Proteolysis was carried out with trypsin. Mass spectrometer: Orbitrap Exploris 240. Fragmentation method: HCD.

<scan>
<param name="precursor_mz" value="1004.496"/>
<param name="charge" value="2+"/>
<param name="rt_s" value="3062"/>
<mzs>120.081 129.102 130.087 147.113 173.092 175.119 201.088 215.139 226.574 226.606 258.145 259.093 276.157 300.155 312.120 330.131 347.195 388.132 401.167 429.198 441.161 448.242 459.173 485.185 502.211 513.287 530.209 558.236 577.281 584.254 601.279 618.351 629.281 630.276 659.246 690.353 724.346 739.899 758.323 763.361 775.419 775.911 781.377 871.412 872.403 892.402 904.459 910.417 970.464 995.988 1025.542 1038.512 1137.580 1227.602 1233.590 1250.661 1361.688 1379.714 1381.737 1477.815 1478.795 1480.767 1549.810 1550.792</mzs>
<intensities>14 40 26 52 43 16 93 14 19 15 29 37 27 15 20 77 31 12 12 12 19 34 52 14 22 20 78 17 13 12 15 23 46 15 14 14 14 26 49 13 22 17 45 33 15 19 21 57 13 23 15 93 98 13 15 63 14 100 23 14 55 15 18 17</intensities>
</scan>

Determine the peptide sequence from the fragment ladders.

The precursor at m/z 1004.496 with charge 2+ has a neutral mass of 2006.977 Da.

The y series goes from the C-terminus, and its starting value is water plus a proton (19.018):
y1 147.113: +128.095 = K
y2 276.157: +129.044 = E
y3 347.195: +71.038 = A
y4 448.242: +101.047 = T
y5 577.281: +129.039 = E
y6 724.346: +147.065 = F
y7 781.377: +57.031 = G
y8 910.417: +129.040 = E
y9 1038.512: +128.095 = K
y10 1137.580: +99.068 = V
y11 1250.661: +113.081 = L/I
y12 1379.714: +129.053 = E
y13 1478.795: +99.081 = V
End of the y ladder to MH+: 529.19 = residues left unassigned

b series read N-terminus first; origin at a proton (1.007):
b2 201.088: +200.081 = a mass that would fit A + E
b3 330.131: +129.043 = E
b4 459.173: +129.042 = E
b5 530.209: +71.036 = A
b6 629.281: +99.072 = V
b7 758.323: +129.042 = E
b8 871.412: +113.089 = L/I
b9 970.464: +99.052 = V
b11 1227.602: +257.138 = a mass that would fit E + K, or R + T

What the steps support is (200.081 Da)EEAVELVKEGFETAEK; they leave the rest open. Each L may be isoleucine.

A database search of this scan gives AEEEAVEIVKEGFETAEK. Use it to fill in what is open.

Gap 200.081 -> AE (200.080)
The peptide's calculated mass is 2006.968 Da.

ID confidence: very strong, 99%
Labelled peaks:
imm(F): 120.081
y1-H2O: 129.102
y1-NH3: 130.087
y1: 147.113
a2: 173.092
b2: 201.088
y2-H2O: 258.145
int(EE): 259.093
y2: 276.157
int(EAV): 300.155
b3-H2O: 312.120
b3: 330.131
y3: 347.195
int(EEAV): 429.198
b4-H2O: 441.161
y4: 448.242
b4: 459.173
b5: 530.209
y5: 577.281
b6: 629.281
y12(2+): 690.353
y6: 724.346
y13(2+): 739.899
b7: 758.323
y7-H2O: 763.361
y14(2+): 775.419
y7: 781.377
b8: 871.412
y8-H2O: 892.402
y16(2+): 904.459
y8: 910.417
b9: 970.464
precursor-NH3(2+): 995.988
y9: 1038.512
y10: 1137.580
b11: 1227.602
y11: 1250.661
y12-H2O: 1361.688
y12: 1379.714
y13: 1478.795
y14: 1549.810